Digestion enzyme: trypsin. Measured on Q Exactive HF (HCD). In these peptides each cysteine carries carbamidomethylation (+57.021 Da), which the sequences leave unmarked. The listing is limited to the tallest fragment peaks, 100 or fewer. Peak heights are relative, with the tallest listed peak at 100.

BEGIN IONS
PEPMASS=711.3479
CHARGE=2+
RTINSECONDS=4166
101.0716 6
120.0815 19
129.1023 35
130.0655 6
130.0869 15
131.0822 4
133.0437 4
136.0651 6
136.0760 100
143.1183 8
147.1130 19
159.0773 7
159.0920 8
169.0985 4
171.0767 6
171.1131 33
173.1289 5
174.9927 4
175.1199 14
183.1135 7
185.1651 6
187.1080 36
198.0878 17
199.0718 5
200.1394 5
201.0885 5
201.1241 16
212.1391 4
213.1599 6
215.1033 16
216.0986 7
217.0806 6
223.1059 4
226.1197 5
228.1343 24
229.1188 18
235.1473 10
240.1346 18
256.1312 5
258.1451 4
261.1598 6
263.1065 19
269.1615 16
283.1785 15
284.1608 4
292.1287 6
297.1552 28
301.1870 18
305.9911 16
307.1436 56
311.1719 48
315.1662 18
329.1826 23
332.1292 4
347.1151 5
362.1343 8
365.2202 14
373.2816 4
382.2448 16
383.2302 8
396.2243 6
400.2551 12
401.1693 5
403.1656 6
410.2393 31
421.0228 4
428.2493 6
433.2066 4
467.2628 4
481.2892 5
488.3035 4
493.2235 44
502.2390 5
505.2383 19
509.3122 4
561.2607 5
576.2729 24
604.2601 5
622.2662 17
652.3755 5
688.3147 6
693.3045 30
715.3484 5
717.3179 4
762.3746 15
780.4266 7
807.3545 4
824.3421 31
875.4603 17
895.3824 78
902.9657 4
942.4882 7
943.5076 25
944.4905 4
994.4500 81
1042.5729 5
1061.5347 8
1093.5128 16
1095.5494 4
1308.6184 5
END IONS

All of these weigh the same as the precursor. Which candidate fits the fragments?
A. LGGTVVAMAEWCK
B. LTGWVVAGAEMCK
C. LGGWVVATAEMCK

A, i.e. LGGTVVAMAEWCK.

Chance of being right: 99%
Peak identities: {"y1": 147.1130, "y2": 307.1436, "y3": 493.2235, "y4": 622.2662, "y5": 693.3045, "y6": 824.3421, "y7": 895.3824, "y8": 994.4500, "y9": 1093.5128, "y12": 1308.6184, "b2": 171.1131, "b3": 228.1343, "b4": 329.1826, "b5": 428.2493, "y1-H2O": 129.1023, "y1-NH3": 130.0869, "y4-H2O": 604.2601, "b4-H2O": 311.1719, "b5-H2O": 410.2393, "b6-H2O": 509.3122, "a2": 143.1183, "a3": 200.1394, "a4": 301.1870, "a5": 400.2551, "internal GT-CO": 131.0822, "internal GT": 159.0773, "internal TV-CO": 173.1289, "internal TV-H2O": 183.1135, "internal GGT-H2O": 198.0878, "internal AE": 201.0885, "internal TV": 201.1241, "internal GGT": 216.0986, "internal GTV-H2O": 240.1346, "internal GTV": 258.1451, "internal GGTV": 315.1662, "internal MAE": 332.1292, "internal WC": 347.1151, "internal AMAE": 403.1656, "immonium C(cam)": 133.0437, "immonium W": 159.0920}